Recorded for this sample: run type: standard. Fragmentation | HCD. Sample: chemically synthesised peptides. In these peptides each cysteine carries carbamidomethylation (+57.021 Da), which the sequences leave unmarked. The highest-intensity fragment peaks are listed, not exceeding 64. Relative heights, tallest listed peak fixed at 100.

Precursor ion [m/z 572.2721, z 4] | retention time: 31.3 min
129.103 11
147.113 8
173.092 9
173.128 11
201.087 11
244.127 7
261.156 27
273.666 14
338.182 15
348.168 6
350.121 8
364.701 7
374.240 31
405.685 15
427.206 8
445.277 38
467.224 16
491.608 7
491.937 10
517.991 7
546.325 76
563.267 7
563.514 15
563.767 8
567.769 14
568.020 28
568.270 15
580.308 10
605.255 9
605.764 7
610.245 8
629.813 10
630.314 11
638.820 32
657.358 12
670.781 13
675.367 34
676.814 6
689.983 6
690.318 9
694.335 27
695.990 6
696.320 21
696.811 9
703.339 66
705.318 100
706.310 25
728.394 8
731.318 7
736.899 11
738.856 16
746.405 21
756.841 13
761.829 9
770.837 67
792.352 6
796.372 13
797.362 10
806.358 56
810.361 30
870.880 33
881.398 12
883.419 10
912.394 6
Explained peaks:
705.318,b13^2
546.325,y5
770.837,b14^2
703.339,y13^2
806.358,b15^2
445.277,y4
675.367,y6
870.880,b16^2
638.820,y12^2
374.240,y3
810.361,b7
568.020,prec-NH3^4
261.156,y2
694.335,y13-H2O^2
746.405,y7
738.856,y14^2
467.224,b4
338.182,b3
405.685,b7^2
568.270,prec-NH3^4 M+1
273.666,y5^2
567.769,prec-H2O^4
796.372,y15^2
881.398,b8
657.358,y6-H2O
129.103,y1-H2O
173.128,a2
201.087,internal-AE
630.314,y12-H2O^2 M+1
580.308,b5
629.813,y12-H2O^2
761.829,b14-H2O^2
173.092,internal-TA
696.811,b13-NH3^2
147.113,y1
728.394,y7-H2O
244.127,y2-NH3
364.701,y7-H2O^2
792.352,b7-H2O
676.814,b12^2
348.168,b6^2
695.990,y19^3
912.394,b17-H2O^2
Top hit: TVHELDDAEDRAGMAETALNK
Match confidence: 99%
Formula: C93H152N28O37S; Cleavages seen: 17 of 20; Order taken from the database: T1-V2, D10-A12